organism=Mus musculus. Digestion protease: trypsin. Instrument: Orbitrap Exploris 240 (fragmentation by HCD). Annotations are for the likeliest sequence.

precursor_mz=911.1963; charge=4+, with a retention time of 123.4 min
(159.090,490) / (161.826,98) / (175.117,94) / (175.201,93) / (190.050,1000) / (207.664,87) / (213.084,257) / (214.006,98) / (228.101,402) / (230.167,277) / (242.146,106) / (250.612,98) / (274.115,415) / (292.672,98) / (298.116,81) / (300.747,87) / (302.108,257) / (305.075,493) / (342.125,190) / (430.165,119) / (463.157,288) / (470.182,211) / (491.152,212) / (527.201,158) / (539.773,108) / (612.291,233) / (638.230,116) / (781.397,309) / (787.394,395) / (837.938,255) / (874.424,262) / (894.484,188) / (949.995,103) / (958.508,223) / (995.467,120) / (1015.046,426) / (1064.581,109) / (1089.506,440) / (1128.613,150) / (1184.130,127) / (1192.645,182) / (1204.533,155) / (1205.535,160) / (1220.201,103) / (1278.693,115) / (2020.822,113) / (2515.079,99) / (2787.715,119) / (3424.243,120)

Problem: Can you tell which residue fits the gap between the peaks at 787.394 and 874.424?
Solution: A residue mass of 87.032, that of serine (S), matches the observed gap of 87.030.

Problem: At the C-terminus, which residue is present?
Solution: Arginine [R].

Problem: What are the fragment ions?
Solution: y1 +R 175.117 | y7 787.394 | y8 +S 874.424 | y10 +SQ 1089.506 | y11 +D 1204.533 | y12++ +K[+229.1629] 781.397 | y13++ +L 837.938 | y14++ +L 894.484 | y15++ +Q 958.508 | y16++ +L 1015.046 | y17++ +V 1064.581 | y18++ +Q 1128.613 | y19++ +Q 1192.645 | b1 +[+42.0106]-M[+15.9949] 190.050 | b2 +D 305.075 | b3 +W 491.152 | y15-NH3++ 949.995 | y19-NH3++ 1184.130 | a3 463.157 | int(PD) 213.084 | int(LQ) 242.146 | int(DW-CO) 274.115 | int(DW) 302.108 | int(PDE) 342.125 | int(DWQ) 430.165 | int(QPDE) 470.182 | int(PDEQG) 527.201 | immonium W 159.090 | intact tag 230.167 | y11 isotope 1205.535

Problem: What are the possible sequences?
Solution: [+42.0106]-M[+15.9949]DWQPDEQGLQQVLQLLK[+229.1629]DSQSPNTATQR
P(correct): 99%

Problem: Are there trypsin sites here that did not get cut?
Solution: Yes; the enzyme missed 1, after K18.

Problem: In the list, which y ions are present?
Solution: y1, y7, y8, y10, y11, y12, y13, y14, y15, y16, y17, y18 and y19.

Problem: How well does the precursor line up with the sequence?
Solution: The error is -11.9 ppm relative to the theoretical m/z of 911.2071.